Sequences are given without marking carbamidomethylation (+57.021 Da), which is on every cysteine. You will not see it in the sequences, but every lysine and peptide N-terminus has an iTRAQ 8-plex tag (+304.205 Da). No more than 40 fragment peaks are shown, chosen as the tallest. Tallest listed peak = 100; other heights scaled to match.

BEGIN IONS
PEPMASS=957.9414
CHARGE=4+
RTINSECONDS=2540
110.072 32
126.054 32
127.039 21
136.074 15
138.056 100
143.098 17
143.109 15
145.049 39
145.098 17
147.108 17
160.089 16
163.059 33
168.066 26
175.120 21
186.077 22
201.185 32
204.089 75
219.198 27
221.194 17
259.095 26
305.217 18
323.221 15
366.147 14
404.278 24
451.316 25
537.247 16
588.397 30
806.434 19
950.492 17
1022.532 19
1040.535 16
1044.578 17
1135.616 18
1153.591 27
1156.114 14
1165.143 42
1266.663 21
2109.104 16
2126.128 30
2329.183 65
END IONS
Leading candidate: VTEDGFSLLLSQVN[+1702.5813]GSR 0.90
PTMs: an N-glycan of composition HexNAc2Hex8 on N14 | Chemical formula: C149[13C]7H258N27[15N]O81 | Calculated mass: 3827.7135 Da | Bonds covered: 7 of 16 | Residues whose order the peaks leave open: T2-G5, F6-S7, L10-N14, G15-S16
Identified fragments:
mz,ion
138.056,HexNAc fragment oxonium
204.089,HexNAc oxonium
2329.183,Y1
2126.128,Y0
1153.591,b8
168.066,HexNAc-2H2O oxonium
404.278,b1
186.077,HexNAc-H2O oxonium
1266.663,b9
175.120,y1
806.434,b5
1135.616,b8-H2O
1040.535,b7
160.089,y3++

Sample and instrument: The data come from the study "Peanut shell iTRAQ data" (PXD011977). The sample comes from Arachis hypogaea. Sample conditions: run type: fraction series; material: shell; extract: high-pH reversed-phase peptide fraction; itraq channels: mixed treatment conditions. The digestion used trypsin. MS used: TripleTOF 5600.